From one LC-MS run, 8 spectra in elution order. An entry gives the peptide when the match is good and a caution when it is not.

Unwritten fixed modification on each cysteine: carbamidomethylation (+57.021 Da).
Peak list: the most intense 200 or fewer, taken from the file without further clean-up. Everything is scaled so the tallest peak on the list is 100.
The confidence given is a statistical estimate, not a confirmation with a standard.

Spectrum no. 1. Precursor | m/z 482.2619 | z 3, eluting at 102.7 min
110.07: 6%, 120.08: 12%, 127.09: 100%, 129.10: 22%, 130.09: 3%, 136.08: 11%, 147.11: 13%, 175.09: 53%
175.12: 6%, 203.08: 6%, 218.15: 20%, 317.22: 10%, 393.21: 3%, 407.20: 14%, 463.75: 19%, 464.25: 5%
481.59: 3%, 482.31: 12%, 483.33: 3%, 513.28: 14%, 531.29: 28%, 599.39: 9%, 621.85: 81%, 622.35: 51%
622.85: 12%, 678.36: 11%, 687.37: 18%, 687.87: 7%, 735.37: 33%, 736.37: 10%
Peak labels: y1 +K at 147.11, y2 +A at 218.15, y3 +V at 317.22, y11^2+ at 621.85, y12^2+ +M at 687.37, b2 +AM at 203.08, y1-H2O at 129.10, y1-NH3 at 130.09, y12-H2O^2+ at 678.36, a2 at 175.09, immonium H at 110.07, immonium Y at 136.08, y11^2+ M+1 at 622.35, y11^2+ M+2 at 622.85, y12^2+ M+1 at 687.87
Top hit: AMADRIYGHLVAK (confidence 90%)

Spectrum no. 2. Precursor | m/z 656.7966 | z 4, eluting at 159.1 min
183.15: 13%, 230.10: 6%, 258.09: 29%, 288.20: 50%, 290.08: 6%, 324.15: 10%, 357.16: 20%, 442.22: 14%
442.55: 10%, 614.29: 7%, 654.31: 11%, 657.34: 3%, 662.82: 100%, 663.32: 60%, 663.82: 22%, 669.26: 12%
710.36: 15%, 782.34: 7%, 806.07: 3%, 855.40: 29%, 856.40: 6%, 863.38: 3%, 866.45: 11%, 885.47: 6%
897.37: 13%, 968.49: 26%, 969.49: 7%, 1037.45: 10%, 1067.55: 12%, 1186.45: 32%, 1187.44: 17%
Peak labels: y2 +LR at 288.20, y7 at 855.40, y8 +I at 968.49, y9 +V at 1067.55, y10^2+ +C at 614.29, y11^2+ +P at 662.82, y11^3+ at 442.22, b2 +WH at 324.15, b5 +TDE at 669.26, b6 +L at 782.34, b7 +D at 897.37, b9 +CE at 1186.45, y11-NH3^2+ at 654.31, y12-H2O^2+ at 710.36, PC-CO internal at 230.10, PC internal at 258.09, CE internal at 290.08, PCV internal at 357.16, y11^3+ M+1 at 442.55, y11^2+ M+1 at 663.32, y11^2+ M+2 at 663.82, y7 M+1 at 856.40, y8 M+1 at 969.49
Top hit: WHTDELDCEIPCVISNHNDLR picked at isotope +1 (confidence 90%)

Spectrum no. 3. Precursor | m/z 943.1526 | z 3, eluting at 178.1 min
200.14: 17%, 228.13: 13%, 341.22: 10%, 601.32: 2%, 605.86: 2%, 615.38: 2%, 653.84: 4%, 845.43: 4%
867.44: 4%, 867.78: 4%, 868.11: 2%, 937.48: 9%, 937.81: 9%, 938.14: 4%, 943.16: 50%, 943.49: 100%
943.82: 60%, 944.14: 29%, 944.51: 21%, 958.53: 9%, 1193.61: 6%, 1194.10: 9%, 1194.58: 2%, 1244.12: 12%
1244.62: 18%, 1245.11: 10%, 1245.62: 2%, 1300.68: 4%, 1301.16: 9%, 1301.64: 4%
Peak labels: y5 at 615.38, y7 +DD at 845.43, y8 +L at 958.53, y10^2+ +DK at 601.32, y21^2+ at 1193.61, y22^2+ +T at 1244.12, y23^2+ +L at 1300.68, y23^3+ at 867.44, b2 +NL at 228.13, b3 +L at 341.22, a2 at 200.14, precursor-NH3^3+ at 937.48, precursor^3+ at 943.16, y23^3+ M+1 at 867.78, y23^3+ M+2 at 868.11, precursor-NH3^3+ M+1 at 937.81, precursor-NH3^3+ M+2 at 938.14, precursor^3+ M+1 at 943.49, precursor^3+ M+2 at 943.82, precursor^3+ M+3 at 944.14, y21^2+ M+1 at 1194.10, y22^2+ M+1 at 1244.62
Top hit: NLLTGYKTETVYGADDKLDDVILDR (confidence 90%)

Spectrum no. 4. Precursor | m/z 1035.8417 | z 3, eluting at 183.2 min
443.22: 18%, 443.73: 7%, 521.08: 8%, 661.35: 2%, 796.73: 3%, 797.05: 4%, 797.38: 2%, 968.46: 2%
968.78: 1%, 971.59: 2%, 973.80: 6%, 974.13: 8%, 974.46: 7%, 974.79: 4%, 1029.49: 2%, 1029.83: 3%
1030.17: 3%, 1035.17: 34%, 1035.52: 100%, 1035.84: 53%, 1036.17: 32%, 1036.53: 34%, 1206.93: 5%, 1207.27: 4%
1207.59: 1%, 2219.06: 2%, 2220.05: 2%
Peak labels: none
Top hit: no confident match

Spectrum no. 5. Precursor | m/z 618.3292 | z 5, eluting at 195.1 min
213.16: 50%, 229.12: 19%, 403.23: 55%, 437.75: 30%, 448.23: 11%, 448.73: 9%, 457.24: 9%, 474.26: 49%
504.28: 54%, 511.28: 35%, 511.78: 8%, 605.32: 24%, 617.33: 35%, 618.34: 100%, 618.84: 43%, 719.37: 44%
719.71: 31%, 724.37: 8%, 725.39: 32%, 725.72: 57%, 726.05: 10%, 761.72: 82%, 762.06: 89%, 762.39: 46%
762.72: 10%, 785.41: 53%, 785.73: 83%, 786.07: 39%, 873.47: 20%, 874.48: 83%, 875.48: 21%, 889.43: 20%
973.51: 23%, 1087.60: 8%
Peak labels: none
Top hit: no confident match

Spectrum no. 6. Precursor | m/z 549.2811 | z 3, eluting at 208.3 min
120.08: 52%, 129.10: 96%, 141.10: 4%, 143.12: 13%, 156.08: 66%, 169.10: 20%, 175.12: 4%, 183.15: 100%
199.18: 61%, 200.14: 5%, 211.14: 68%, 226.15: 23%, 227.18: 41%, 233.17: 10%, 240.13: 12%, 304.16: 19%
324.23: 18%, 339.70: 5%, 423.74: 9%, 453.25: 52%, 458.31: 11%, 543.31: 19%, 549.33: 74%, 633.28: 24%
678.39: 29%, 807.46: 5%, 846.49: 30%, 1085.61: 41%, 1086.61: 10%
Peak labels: none
Top hit: none found

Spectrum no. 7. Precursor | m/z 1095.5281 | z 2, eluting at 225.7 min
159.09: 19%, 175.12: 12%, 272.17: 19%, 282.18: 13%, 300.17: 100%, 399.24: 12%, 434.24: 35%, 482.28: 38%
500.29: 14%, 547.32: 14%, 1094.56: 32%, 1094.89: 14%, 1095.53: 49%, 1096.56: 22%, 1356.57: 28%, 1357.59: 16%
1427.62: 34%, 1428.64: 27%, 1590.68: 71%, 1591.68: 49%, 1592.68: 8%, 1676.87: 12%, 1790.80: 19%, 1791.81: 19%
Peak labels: none
Top hit: unassigned

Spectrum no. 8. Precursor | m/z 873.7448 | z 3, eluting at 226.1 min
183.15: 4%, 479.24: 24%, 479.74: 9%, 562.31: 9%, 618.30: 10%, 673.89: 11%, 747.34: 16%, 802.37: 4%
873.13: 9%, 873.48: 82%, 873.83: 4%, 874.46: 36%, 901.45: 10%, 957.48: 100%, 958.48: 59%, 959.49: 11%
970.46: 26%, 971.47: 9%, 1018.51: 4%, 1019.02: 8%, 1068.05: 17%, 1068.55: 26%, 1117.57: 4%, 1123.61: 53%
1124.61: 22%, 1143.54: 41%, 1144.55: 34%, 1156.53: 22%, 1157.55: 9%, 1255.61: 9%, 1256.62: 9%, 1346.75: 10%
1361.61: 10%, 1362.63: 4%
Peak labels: none
Top hit: no reliable match

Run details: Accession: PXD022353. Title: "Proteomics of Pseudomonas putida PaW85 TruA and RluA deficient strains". The sample was obtained from Pseudomonas putida KT2440. Experimental condition: strain: PaW85 (KT2440 isogenic); material: whole cells; genotype: wild type; medium: M9 glucose + casamino acids; time: mid-log phase. Digestion was done with trypsin. Run on LTQ Orbitrap XL.